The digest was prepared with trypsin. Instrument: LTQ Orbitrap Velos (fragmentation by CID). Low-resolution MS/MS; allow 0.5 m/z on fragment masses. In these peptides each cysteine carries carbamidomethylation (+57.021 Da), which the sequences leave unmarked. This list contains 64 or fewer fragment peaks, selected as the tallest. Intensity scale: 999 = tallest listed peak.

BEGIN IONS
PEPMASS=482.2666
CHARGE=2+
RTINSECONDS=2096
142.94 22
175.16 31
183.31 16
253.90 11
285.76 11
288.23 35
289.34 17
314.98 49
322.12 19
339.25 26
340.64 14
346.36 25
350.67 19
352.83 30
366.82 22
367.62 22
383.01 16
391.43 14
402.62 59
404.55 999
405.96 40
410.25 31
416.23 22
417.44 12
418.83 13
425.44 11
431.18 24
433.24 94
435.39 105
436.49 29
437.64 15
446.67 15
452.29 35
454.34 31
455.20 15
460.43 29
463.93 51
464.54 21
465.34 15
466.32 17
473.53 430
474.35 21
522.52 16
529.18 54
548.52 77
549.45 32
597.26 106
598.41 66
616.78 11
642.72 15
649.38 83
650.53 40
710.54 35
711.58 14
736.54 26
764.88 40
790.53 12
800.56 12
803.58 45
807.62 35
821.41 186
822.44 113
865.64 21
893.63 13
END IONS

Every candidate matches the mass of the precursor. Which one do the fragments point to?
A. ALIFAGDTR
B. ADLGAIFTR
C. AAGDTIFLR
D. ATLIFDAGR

Best fit: C

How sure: firm, 99%
Matched peaks: {"b2": 142.94, "y1": 175.16, "y2": 288.23, "b4": 314.98, "b5": 416.23, "y3": 435.39, "y3 13C": 436.49, "prec-H2O(2+)": 473.53, "b6": 529.18, "y4": 548.52, "y4 13C": 549.45, "y5": 649.38, "y5 13C": 650.53, "y7-H2O": 803.58, "y7": 821.41, "y7 13C": 822.44}